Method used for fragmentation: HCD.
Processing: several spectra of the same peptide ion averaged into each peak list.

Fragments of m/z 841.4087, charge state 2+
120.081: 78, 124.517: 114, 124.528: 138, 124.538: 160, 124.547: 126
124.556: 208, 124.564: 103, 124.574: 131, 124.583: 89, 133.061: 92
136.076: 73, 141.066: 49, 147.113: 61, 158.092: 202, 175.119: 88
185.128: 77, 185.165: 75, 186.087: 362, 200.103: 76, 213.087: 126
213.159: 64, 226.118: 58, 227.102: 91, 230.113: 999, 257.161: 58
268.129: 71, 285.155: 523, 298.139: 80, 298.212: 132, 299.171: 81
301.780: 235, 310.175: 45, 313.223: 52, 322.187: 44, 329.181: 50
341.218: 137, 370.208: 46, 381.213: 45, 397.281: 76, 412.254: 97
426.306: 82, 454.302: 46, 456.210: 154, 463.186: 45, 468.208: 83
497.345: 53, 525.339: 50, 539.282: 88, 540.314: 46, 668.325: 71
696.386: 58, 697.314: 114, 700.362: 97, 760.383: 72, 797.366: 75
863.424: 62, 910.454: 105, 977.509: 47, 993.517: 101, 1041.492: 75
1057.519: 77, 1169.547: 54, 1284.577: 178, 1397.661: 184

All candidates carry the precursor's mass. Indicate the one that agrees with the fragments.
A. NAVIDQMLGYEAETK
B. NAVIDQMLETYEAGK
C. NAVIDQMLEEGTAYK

Choice C, NAVIDQMLEEGTAYK. Per candidate, the matched b and y ions number 9 for A, 10 for B and 13 for C.

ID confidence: 0.99
Ions assigned:
136.076  immonium Y
147.113  y1
158.092  a2
186.087  b2
230.113  int(GTA)
257.161  a3
268.129  b3-NH3
285.155  b3
310.175  y2
381.213  y3
539.282  y5
668.325  y6
797.366  y7
910.454  y8
1041.492  y9
1169.547  y10
1284.577  y11
1397.661  y12